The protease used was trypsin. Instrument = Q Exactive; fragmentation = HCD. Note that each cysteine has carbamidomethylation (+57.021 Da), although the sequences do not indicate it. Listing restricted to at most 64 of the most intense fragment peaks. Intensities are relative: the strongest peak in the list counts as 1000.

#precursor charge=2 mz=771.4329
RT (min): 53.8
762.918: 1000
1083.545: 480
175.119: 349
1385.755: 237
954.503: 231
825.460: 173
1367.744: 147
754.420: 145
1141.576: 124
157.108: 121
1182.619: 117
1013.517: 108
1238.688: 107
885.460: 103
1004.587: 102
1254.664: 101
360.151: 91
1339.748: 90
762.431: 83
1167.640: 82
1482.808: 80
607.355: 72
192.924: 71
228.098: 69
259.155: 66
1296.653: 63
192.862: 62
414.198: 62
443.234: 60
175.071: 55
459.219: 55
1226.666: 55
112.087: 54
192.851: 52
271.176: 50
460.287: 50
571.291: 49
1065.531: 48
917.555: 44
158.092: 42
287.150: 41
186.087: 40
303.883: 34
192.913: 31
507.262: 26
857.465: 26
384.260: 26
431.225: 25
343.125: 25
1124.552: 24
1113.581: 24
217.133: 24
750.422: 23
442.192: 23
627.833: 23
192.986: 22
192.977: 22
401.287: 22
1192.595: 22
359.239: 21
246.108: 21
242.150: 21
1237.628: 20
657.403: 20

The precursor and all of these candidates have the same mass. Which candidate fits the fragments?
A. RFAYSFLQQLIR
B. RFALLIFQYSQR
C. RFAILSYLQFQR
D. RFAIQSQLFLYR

(A)

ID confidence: confident, 99%
Identified fragments:
m/z 112.087: imm(R-NH3)
m/z 157.108: y1-H2O
m/z 158.092: y1-NH3
m/z 175.119: y1
m/z 242.150: internal LQ
m/z 271.176: y2-NH3
m/z 287.150: b2-NH3
m/z 384.260: y3-NH3
m/z 401.287: y3
m/z 443.234: b7(2+)
m/z 507.262: b8(2+)
m/z 571.291: b9(2+)
m/z 627.833: b10(2+)
m/z 657.403: y5
m/z 762.431: precursor-H2O(2+)
m/z 762.918: precursor-NH3(2+)
m/z 857.465: a7
m/z 885.460: b7
m/z 917.555: y7
m/z 1004.587: y8
m/z 1013.517: b8
m/z 1113.581: a9
m/z 1124.552: b9-NH3
m/z 1141.576: b9
m/z 1167.640: y9
m/z 1226.666: a10
m/z 1237.628: b10-NH3
m/z 1238.688: y10
m/z 1254.664: b10
m/z 1339.748: a11
m/z 1367.744: b11
m/z 1385.755: y11